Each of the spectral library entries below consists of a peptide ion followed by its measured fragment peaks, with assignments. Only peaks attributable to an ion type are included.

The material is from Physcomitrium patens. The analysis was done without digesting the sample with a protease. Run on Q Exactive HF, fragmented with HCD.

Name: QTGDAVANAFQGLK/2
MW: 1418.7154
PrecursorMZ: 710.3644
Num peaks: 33
129.102 20 y1-H2O
143.118 5 internal-AV-CO
147.113 10 y1
171.113 5 internal-AV
202.118 6 a2
212.103 9 b2-H2O
213.087 5 b2-NH3
230.114 10 b2
244.093 6 internal-GDA
317.219 12 y3
384.152 14 b4-H2O
385.136 47 b4-NH3
445.278 7 y4
455.189 5 b5-H2O
456.173 38 b5-NH3
473.200 5 b5
554.258 8 b6-H2O
555.241 8 b6-NH3
572.267 5 b6
592.346 11 y5
626.280 4 b7-NH3
663.384 13 y6
701.361 84 parent-H2O²⁺
777.427 32 y7
811.363 5 b9-NH3
831.439 6 y8-NH3
848.463 100 y8
947.532 35 y9
1018.569 22 y10
1133.594 8 y11
1190.617 39 y12
1255.616 4 b13-H2O
1291.665 5 y13
Reliability: almost certain

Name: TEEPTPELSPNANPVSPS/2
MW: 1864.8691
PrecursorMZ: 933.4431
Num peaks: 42
169.134 6 internal-PV-CO
185.092 13 y2-H2O
197.129 5 internal-PV
199.108 4 internal-PT
203.103 100 y2
227.103 5 internal-EP
231.098 12 b2
266.151 4 internal-PVS-H2O
272.125 9 y3-H2O
284.161 20 internal-PVS
290.135 43 y3
340.188 7 internal-PEL
360.141 18 b3
397.184 11 internal-PNAN
398.204 3 internal-NPVS
425.204 6 internal-EPTP
427.220 4 internal-PELS
486.257 27 y5
538.288 5 internal-PTPEL
540.232 5 b5-H2O
558.242 11 b5
593.305 5 internal-PNANPV
600.300 4 y6
625.320 5 internal-PTPELS
767.370 11 y8-H2O
784.339 5 b7
879.412 6 b8-H2O
882.433 22 y9
897.422 20 b8
966.444 8 b9-H2O
969.465 17 y10
984.454 20 b9
1266.586 7 b12
1308.644 11 y13
1362.619 6 b13-H2O
1363.611 8 b13-NH3
1380.630 25 b13
1559.737 4 b15-NH3
1576.748 8 b15
1645.768 5 b16-H2O
1646.770 5 b16-NH3
1663.782 9 b16
Reliability: almost certain

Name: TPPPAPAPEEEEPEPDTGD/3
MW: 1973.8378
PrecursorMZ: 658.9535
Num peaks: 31
159.076 20 internal-TG
185.092 14 internal-PD-CO
191.066 43 y2
199.108 24 b2
213.087 43 internal-PD
227.103 68 internal-PE
241.082 13 internal-EE-H2O
259.093 18 internal-EE
292.114 18 y3
296.124 17 internal-PDT-H2O
314.135 47 internal-PDT
356.146 23 internal-PEE
363.203 12 internal-PPPA
371.156 12 internal-PDTG
434.240 21 internal-PPAPA
439.183 17 internal-PEPD
464.250 26 b5
485.188 13 internal-PEEE
486.184 39 y5-H2O
504.194 99 y5
614.232 19 internal-PEEEE
614.329 21 b7-H2O
632.341 100 b7
712.280 13 y7-H2O
730.289 48 y7
858.436 44 b9
987.479 51 b10
1116.522 38 b11
1227.555 17 b12-H2O
1245.564 92 b12
1471.658 36 b14
Reliability: almost certain